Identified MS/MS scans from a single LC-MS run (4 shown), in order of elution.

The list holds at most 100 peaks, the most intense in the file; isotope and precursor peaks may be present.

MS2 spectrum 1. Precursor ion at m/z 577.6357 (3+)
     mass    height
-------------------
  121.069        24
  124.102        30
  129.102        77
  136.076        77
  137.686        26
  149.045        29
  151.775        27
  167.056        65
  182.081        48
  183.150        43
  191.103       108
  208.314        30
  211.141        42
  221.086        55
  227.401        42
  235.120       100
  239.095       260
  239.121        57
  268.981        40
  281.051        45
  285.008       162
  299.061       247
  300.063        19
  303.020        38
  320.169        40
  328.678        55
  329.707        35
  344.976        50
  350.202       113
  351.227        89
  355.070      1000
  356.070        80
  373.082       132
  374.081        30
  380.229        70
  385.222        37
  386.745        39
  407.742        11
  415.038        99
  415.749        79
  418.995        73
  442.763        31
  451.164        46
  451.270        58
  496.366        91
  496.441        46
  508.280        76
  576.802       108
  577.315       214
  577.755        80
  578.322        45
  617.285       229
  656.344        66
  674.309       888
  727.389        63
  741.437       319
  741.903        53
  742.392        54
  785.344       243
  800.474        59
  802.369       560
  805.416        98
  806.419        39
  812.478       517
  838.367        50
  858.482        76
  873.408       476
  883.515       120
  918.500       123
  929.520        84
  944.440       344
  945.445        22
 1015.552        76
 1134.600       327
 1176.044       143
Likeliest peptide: EPRKYIAAQGPRDET
Certainty: probable, 90%
Precursor mass error: +6.1 ppm; From protein: Receptor-type tyrosine-protein phosphatase C (PTPRC, P08575)
Ion assignments: 674.309 is y6; 802.369 is y7; 873.408 is y8; 944.440 is y9; 785.344 is y7-NH3; 617.285 is y5; 929.520 is b8; 136.076 is Y immonium; 858.482 is b7; 656.344 is b5-H2O; 328.678 is b5-H2O++; 385.222 is b6-H2O++; 945.445 is y9 M+1

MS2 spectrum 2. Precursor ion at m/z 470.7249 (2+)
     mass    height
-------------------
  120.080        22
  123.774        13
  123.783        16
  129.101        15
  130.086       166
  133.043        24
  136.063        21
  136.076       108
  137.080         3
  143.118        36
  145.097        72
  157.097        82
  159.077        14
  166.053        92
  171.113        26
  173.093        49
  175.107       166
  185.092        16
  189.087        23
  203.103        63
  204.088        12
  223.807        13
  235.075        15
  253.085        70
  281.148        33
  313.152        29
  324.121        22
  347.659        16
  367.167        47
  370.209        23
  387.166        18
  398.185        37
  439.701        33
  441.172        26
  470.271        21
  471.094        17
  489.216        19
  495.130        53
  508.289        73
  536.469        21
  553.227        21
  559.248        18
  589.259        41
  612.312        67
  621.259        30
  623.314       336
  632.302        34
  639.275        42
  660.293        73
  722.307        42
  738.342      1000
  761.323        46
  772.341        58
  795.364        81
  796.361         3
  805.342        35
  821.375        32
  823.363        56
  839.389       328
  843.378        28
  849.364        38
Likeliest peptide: TTDDRAYV
Certainty: confident, 98%
Precursor mass error: +5.8 ppm; From protein: Protein transport protein Sec24C (SEC24C, P53992)
Ion assignments: 738.342 is y6; 623.314 is y5; 839.389 is y7; 175.107 is a2; 136.076 is Y immonium; 795.364 is a7; 508.289 is y4; 660.293 is b6; 203.103 is b2; 823.363 is b7; 589.259 is b5; 805.342 is b7-H2O; 632.302 is a6; 281.148 is y2; 821.375 is y7-H2O; 185.092 is b2-H2O; 796.361 is a7 M+1; 137.080 is Y immonium M+1

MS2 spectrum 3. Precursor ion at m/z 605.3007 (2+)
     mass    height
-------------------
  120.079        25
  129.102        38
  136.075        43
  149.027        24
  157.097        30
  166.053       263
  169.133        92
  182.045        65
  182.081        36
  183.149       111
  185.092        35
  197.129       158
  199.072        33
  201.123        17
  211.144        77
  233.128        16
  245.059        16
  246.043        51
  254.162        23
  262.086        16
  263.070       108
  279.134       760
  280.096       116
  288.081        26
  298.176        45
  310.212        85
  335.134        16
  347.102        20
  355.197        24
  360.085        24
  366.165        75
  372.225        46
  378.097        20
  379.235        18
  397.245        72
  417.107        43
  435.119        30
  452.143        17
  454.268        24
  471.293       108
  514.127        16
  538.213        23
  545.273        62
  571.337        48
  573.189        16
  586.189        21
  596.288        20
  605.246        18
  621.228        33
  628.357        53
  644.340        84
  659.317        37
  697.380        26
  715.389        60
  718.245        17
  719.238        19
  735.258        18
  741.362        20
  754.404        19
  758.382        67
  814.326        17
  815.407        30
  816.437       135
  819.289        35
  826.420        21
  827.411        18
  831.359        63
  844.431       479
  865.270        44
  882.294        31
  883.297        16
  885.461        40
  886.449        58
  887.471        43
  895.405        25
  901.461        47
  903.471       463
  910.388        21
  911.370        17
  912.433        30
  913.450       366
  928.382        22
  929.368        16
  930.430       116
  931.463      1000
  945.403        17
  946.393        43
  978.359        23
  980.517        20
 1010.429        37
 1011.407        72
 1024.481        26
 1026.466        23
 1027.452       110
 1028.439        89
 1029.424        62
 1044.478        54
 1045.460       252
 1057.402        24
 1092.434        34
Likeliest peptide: RPFGLGSESPY
Certainty: confident, 98%
Precursor mass error: +3.5 ppm; From protein: Regulation of nuclear pre-mRNA domain-containing protein 2 (RPRD2, Q5VT52)
Ion assignments: 931.463 is b9; 279.134 is y2; 844.431 is b8; 903.471 is a9; 913.450 is b9-H2O; 816.437 is a8; 366.165 is y3; 715.389 is b7; 628.357 is b6; 571.337 is b5; 136.075 is Y immonium; 182.081 is y1; 185.092 is int SP; 157.097 is int SP-CO; 697.380 is b7-H2O; 120.079 is F immonium; 254.162 is b2; 826.420 is b8-H2O; 596.288 is precursor-H2O++; 827.411 is b8-NH3

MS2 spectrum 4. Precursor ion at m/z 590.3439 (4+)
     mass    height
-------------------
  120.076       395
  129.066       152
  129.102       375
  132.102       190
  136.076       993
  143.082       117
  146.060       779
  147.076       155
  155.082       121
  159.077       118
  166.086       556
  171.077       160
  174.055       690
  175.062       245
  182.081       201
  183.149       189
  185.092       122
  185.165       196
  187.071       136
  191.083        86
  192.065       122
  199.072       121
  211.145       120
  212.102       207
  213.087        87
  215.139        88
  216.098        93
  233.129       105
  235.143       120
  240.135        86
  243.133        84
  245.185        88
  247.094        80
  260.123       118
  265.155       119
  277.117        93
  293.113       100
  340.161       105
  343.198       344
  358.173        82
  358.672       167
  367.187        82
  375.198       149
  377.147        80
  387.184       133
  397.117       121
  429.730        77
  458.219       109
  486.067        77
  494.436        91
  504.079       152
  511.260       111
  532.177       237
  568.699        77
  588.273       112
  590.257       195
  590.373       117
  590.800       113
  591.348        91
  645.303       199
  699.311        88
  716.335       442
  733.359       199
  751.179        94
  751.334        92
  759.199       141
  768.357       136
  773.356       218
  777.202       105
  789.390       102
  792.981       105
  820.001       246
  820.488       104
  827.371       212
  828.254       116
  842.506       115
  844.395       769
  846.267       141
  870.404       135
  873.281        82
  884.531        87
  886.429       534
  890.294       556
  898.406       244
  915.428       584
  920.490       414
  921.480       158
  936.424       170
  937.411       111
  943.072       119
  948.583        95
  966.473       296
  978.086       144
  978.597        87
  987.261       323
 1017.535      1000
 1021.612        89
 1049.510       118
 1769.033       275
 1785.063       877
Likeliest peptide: NTTSAVTVKSAIRRLKELKDQ
Certainty: probable, 90%
Precursor mass error: +3.1 ppm; From protein: Large ribosomal subunit protein eL43 (RPL37A, P61513)
Ion assignments: 1785.063 is y15; 147.076 is y1; 129.066 is y1-H2O; 978.086 is y17++; 199.072 is b2-NH3; 842.506 is y14++; 792.981 is y13++; 216.098 is b2; 1021.612 is y18++; 884.531 is y15-NH3++

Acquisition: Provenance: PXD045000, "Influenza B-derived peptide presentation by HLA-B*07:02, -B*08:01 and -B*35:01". The origin of the sample is Homo sapiens. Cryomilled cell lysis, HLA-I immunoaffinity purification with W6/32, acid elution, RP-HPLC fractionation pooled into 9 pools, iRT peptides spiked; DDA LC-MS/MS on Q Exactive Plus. Sample details: strain: C1R.B*35:01; material: B-lymphoblastoid cells; genotype: transfected with HLA-B*35:01; treatment: uninfected; extract: HLA class I peptides immunopurified with W6/32 antibody; fraction: pool 8. These peptides were analyzed without prior protease digestion.